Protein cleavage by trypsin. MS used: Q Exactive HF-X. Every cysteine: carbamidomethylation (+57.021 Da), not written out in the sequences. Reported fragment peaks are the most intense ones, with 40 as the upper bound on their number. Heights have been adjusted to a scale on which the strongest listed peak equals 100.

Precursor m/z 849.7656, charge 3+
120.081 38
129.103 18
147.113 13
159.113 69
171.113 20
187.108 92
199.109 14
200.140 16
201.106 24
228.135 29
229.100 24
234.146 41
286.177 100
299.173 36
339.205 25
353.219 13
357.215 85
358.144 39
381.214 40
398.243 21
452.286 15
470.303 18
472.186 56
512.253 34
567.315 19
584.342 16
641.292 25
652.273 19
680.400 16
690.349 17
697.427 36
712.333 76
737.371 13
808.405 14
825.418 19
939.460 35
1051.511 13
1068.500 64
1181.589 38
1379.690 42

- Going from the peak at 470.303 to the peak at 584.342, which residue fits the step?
  For a gap of 114.039, the match is asparagine (N), with residue mass 114.043.

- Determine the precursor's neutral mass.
  Result 2546.275 Da; calc: (m/z − 1.00728) × 3.

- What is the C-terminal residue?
  Lysine [K].

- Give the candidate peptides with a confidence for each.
  SVVAINLPMENPTIENIAEMFSK (0.99)

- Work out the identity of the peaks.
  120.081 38 imm F
129.103 18 y1-H2O
147.113 13 y1
159.113 69 a2
171.113 20 int. VA
187.108 92 b2
199.109 14 int. PT
200.140 16 int. IN-CO
201.106 24 int. PM-CO
228.135 29 int. IN
229.100 24 int. PM
234.146 41 y2
286.177 100 b3
299.173 36 int. AIN
339.205 25 b4-H2O
353.219 13 ?
357.215 85 b4
358.144 39 int. PME
381.214 40 y3
398.243 21 int. VAIN
452.286 15 b5-H2O
470.303 18 b5
472.186 56 int. PMEN
512.253 34 y4
567.315 19 b6-NH3
584.342 16 b6
641.292 25 y5
652.273 19 ?
680.400 16 b7-NH3
690.349 17 y12^2+
697.427 36 b7
712.333 76 y6
737.371 13 ?
808.405 14 ?
825.418 19 y7
939.460 35 y8
1051.511 13 ?
1068.500 64 y9
1181.589 38 y10
1379.690 42 y12

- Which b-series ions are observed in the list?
  b2, b3, b4, b5, b6 and b7.

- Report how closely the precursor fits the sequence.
  -0.4 ppm, based on a calculated m/z of 849.7660.

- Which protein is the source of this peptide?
  La-related protein 6 (DPMN_107588, A0A9D4QK00, Dreissena polymorpha), residues 183 to 205; it is shared, with other genes numbering 1.

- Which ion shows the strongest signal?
  m/z 286.177 corresponds to b3, i.e. the first 3 residues (SVV), charge 1+.